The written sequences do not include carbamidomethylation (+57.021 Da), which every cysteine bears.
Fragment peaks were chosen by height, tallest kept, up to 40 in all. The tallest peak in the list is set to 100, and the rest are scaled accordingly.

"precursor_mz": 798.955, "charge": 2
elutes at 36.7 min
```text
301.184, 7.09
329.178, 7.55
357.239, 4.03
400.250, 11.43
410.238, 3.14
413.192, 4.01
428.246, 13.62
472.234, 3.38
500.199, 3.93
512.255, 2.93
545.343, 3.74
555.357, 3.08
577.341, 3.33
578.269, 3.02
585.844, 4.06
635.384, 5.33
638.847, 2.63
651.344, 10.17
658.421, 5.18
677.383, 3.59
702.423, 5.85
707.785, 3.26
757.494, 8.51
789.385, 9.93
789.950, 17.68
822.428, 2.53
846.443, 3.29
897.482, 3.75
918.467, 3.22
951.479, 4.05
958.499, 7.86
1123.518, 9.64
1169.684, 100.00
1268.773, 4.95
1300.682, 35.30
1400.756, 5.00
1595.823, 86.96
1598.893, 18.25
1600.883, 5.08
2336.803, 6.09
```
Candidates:
- ASGLVPDTVVIVATVR: fairly confident
Modified residues: none | Elemental formula: C71H125N19O22 | Calculated monoisotopic mass: 1595.9247 Da | Share of listed intensity explained: 39% | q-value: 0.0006 | Source protein: C-1-tetrahydrofolate synthase, cytoplasmic (PDIGIT_LOCUS15398, A0A9W4UXH0) | Protein positions: 769-784 | Protein's organism: Periconia digitata
What each peak is: 301.184 a4 | 329.178 b4 | 410.238 b5-18 | 428.246 b5 | 545.343 y5 | 658.421 y6 | 757.494 y7 | 789.950 p-18(2+) | 822.428 b9-18 | 1169.684 y11 | 1268.773 y12

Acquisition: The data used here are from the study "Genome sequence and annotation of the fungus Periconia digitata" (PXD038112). The sample was sourced from Periconia digitata. Experimental condition: strain: Y3 (CNCM I-4278); material: mycelium. Protease: trypsin. Mass spectrometer used: timsTOF Pro.